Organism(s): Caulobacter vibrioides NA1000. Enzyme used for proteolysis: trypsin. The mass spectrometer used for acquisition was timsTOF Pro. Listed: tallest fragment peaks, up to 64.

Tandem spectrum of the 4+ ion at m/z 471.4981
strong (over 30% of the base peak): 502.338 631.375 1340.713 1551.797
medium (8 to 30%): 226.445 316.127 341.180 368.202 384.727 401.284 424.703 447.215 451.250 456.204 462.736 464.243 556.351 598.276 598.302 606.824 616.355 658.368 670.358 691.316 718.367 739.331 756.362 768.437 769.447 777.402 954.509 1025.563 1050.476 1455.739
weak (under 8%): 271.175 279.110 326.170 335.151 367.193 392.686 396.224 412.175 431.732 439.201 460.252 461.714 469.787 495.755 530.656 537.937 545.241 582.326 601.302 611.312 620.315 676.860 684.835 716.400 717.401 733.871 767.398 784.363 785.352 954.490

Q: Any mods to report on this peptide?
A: No, there is none to report.

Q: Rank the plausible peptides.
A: LAFPDKDAAWHETILR
P(correct): 99%

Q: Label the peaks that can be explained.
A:
m/z 401.28: y3
m/z 502.34: y4
m/z 631.38: y5
m/z 768.44: y6
m/z 384.73: y6++
m/z 954.51: y7
m/z 1025.56: y8
m/z 670.36: y11++
m/z 1551.80: y13
m/z 271.18: y2-NH3
m/z 767.40: y13-H2O++
m/z 341.18: internal PDK

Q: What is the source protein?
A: Lipid A biosynthesis lauroyl acyltransferase (CCNA_02333, A0A0H3C8T4), residues 63 to 78.

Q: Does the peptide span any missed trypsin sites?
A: Uncut after K6; total 1.

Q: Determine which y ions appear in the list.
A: y3, y4, y5, y6, y7, y8, y11 and y13.